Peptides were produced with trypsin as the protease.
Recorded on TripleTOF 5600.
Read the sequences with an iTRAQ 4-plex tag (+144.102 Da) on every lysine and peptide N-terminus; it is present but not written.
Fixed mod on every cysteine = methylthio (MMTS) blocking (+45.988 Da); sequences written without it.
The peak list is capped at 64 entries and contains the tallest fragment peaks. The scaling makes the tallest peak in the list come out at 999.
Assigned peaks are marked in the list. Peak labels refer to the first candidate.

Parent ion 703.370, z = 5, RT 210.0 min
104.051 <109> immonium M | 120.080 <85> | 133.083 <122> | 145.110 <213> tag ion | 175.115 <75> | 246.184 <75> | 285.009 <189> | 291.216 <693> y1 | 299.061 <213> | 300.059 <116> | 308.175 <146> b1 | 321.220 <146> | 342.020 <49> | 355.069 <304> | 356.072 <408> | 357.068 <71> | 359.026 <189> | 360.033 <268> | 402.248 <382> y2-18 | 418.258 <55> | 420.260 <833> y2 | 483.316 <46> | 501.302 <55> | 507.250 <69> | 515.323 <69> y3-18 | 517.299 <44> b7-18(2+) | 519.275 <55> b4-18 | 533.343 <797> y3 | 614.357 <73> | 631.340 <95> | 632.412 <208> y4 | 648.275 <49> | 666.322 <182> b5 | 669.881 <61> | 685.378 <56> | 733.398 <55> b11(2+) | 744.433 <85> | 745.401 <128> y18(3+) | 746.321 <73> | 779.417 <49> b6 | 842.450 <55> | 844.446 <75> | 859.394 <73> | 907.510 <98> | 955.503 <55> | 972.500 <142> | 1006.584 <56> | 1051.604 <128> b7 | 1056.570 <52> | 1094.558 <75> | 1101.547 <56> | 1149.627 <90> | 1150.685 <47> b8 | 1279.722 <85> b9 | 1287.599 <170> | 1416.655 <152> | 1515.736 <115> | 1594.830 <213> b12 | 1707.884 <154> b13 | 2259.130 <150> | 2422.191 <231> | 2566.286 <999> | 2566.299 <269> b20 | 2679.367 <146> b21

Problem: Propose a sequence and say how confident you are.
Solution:
1) YAGTEIKVEGEELLVMREDDIMAVIEK - 99%

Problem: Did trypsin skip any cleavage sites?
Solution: Missed after K7 and R17; count 2.